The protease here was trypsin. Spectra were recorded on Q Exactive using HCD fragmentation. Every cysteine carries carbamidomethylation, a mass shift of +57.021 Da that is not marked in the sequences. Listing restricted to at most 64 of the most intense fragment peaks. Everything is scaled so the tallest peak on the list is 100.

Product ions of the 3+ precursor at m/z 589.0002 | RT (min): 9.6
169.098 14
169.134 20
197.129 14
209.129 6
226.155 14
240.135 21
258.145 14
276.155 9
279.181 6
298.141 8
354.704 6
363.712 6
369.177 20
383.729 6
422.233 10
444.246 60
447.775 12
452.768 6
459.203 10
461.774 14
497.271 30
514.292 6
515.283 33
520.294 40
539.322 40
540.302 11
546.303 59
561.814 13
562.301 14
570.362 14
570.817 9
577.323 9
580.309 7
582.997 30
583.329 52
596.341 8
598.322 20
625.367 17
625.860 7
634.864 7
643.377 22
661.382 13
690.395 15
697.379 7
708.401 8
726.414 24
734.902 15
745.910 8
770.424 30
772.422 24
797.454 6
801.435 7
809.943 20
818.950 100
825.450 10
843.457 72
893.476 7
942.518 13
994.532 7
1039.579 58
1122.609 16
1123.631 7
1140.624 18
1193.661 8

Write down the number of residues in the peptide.
Residues: 17.

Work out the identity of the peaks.
y2 +EK 276.155
y4 +PA 444.246
y5 +A 515.283
y5++ 258.145
y6 +K 643.377
y7 +E 772.422
y8 +A 843.457
y8++ 422.233
y9 +V 942.518
y10 +P 1039.579
y10++ 520.294
y11 +T 1140.624
y11++ 570.817
y12++ +K 634.864
y14++ +AE 734.902
y15++ +A 770.424
y16++ +P 818.950
y16+++ 546.303
b2 +KP 226.155
b5 +AAE 497.271
b6 +K 625.367
b7 +T 726.414
b7++ 363.712
b9++ +PV 461.774
b11 +AE 1122.609
b11++ 561.814
b12++ +K 625.860
b13++ +A 661.382
b16++ +PAE 809.943
y8-H2O 825.450
y11-NH3++ 562.301
b2-NH3 209.129
b3-H2O 279.181
b5-H2O++ 240.135
b7-H2O 708.401
b7-H2O++ 354.704
b9-H2O++ 452.768
b16-NH3++ 801.435
precursor-H2O+++ 582.997
precursor-NH3+++ 583.329
internal PA 169.098
internal PV-CO 169.134
internal PV 197.129
internal PAE 298.141
internal PAAE 369.177
internal PVAEKA 596.341
internal PAAEKT 598.322

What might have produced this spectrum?
* KPAAEKTPVAEKAPAEK (near certain)